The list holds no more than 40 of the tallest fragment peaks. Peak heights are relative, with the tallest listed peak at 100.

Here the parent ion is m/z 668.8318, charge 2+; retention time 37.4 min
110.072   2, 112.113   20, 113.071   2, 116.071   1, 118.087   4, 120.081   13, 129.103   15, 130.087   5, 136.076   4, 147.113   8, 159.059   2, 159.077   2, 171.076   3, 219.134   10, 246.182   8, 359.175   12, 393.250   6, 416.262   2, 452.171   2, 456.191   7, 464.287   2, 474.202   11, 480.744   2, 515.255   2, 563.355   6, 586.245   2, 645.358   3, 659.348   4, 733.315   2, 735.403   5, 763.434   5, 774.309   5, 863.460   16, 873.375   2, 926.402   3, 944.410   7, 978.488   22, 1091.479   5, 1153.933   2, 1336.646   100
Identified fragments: Imm-F 120.081, y1-H2O 129.103, y1-NH3 130.087, y1 147.113, y2 246.182, y3 393.250, y4 464.287, y5 563.355, y7 735.403, b8 774.309, b9 873.375, b10-H2O 926.402, b10 944.410, b11 1091.479
Candidate peptides:
- CLAENAGDVAFVK	secure
Calculated mass: 1335.6493 Da; Matched intensity: 27%; Bond coverage: 6 of 12; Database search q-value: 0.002; Order not shown by the fragments: C1-A6, G7-D8

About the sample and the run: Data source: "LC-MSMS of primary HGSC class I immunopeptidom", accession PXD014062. This sample is of Homo sapiens origin. Conditions of this sample: material: ovarian tumor tissue; clinical group: high-grade serous ovarian carcinoma; extract: MHC class I immunoprecipitated peptides (W6/32). No protease was added before measurement. MS/MS acquired on Q Exactive HF.